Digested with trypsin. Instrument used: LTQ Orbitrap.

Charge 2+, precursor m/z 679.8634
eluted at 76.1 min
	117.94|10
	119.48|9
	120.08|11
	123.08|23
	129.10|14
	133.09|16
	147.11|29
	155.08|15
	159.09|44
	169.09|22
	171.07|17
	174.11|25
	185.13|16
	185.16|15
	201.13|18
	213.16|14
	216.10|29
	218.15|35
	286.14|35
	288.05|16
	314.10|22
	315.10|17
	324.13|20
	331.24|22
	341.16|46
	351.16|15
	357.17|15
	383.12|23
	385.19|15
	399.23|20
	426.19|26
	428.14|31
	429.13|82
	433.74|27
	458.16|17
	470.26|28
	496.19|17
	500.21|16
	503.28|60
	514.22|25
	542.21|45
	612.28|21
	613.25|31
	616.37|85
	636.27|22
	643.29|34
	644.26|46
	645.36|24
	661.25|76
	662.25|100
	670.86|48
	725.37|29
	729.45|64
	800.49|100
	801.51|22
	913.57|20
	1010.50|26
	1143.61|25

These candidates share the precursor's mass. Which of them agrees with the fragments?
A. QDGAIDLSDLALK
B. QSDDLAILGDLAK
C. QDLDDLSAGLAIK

B, namely QSDDLAILGDLAK. Looking at matched b and y ions, we get 2 for A, 9 for B and 3 for C.

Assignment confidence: 0.99
What each peak is: 800.49 y8, 616.37 y6, 429.13 b4-17, 729.45 y7, 503.28 y5, 670.86 precursor-18^2, 542.21 b5-17, 218.15 y2, 286.14 internal-LGD, 428.14 b4-18, 613.25 b6-17, 216.10 b2, 147.11 y1, 331.24 y3, 399.23 internal-ILGD, 913.57 y9, 201.13 y2-17, 185.13 internal-LA, 129.10 y1-18